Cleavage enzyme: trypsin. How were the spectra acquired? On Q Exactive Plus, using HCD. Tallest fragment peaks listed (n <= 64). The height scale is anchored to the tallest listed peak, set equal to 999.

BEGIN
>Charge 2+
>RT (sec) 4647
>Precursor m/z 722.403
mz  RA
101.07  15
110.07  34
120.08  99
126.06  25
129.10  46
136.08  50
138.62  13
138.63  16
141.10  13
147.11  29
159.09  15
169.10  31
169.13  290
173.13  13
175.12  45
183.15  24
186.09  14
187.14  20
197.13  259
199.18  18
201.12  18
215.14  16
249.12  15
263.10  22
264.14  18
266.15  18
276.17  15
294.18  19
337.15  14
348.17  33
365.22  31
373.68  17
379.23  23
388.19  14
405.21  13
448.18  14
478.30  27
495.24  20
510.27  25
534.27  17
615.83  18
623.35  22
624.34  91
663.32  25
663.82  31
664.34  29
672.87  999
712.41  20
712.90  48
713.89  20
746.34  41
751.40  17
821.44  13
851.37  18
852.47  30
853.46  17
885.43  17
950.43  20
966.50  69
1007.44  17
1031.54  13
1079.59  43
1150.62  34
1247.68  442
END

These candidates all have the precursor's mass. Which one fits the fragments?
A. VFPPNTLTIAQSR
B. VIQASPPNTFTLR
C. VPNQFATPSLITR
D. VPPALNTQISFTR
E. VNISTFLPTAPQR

(D)

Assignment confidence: confident
Matched peaks:
175.12 → y1
276.17 → y2
510.27 → y4
623.35 → y5
751.40 → y6
966.50 → y8
1079.59 → y9
1150.62 → y10
1247.68 → y11
624.34 → y11^2
672.87 → y12^2
197.13 → b2
294.18 → b3
365.22 → b4
478.30 → b5
615.83 → y11-NH3^2
169.13 → a2
713.89 → prec-NH3^2
141.10 → int(PA-CO)
169.10 → int(PA)
173.13 → int(IS-CO)
201.12 → int(IS)
249.12 → int(FT)
266.15 → int(PPA)
379.23 → int(PPAL)
101.07 → immonium Q
120.08 → immonium F